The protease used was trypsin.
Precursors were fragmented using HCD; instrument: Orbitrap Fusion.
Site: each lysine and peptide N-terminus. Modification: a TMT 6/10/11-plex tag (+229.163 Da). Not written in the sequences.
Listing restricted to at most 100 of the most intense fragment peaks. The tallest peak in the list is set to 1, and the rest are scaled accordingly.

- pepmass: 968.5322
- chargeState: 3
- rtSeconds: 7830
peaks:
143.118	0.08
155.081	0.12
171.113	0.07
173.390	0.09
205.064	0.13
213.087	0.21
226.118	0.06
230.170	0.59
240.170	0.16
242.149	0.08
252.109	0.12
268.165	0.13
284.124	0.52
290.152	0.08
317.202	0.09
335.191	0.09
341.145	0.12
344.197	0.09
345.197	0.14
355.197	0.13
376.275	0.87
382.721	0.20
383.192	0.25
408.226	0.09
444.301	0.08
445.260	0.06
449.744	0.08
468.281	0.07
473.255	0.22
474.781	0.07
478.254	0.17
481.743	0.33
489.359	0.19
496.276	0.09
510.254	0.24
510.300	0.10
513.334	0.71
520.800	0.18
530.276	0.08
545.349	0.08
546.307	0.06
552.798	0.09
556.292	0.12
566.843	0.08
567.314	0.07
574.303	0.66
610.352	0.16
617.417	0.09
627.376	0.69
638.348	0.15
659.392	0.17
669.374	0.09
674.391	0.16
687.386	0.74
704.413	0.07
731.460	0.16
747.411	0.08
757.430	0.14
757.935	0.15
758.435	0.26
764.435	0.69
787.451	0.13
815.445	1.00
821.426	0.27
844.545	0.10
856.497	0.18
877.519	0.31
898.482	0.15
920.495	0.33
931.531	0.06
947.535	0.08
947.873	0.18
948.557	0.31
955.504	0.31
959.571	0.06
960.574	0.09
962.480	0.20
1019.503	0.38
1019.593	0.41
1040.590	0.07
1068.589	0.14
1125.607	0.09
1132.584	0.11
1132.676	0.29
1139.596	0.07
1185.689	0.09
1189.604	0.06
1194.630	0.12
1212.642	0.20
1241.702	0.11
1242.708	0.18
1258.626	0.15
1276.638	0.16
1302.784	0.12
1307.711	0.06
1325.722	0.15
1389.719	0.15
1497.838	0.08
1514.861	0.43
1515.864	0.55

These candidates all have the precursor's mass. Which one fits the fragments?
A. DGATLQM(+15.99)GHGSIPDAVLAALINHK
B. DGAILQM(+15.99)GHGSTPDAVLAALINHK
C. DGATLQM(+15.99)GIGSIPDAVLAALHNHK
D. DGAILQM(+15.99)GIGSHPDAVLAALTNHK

Candidate C.

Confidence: 0.99
Annotated peaks: 143.118 (int(GI-CO)), 171.113 (int(GI)), 205.064 (int(M(+15.99)G)), 213.087 (int(PD)), 230.170 (whole tag), 242.149 (int(LQ)), 252.109 (int(HN)), 284.124 (int(PDA)), 317.202 (a1), 345.197 (b1), 355.197 (int(GSIP)), 376.275 (y1), 382.721 (y4++), 383.192 (int(PDAV)), 445.260 (a3), 473.255 (b3), 474.781 (y6++), 496.276 (int(PDAVL)), 510.300 (y7++), 513.334 (y2), 546.307 (a4), 556.292 (b4-H2O), 566.843 (y8++), 567.314 (int(PDAVLA)), 574.303 (b4), 610.352 (y3-NH3), 627.376 (y3), 659.392 (a5), 669.374 (b5-H2O), 687.386 (b5), 747.411 (y4-NH3), 757.935 (y12++), 758.435 (y12++ 13C), 764.435 (y4), 787.451 (a6), 815.445 (b6), 877.519 (y5), 898.482 (b7-CH4SO), 931.531 (y6-NH3), 948.557 (y6), 955.504 (b8-CH4SO), 962.480 (b7), 1019.503 (b8), 1019.593 (y7), 1068.589 (b9-CH4SO), 1125.607 (b10-CH4SO), 1132.584 (b9), 1132.676 (y8), 1189.604 (b10), 1212.642 (b11-CH4SO), 1258.626 (b11-H2O), 1276.638 (b11), 1302.784 (y10), 1325.722 (b12-CH4SO), 1389.719 (b12), 1497.838 (y12-NH3), 1514.861 (y12), 1515.864 (y12 13C)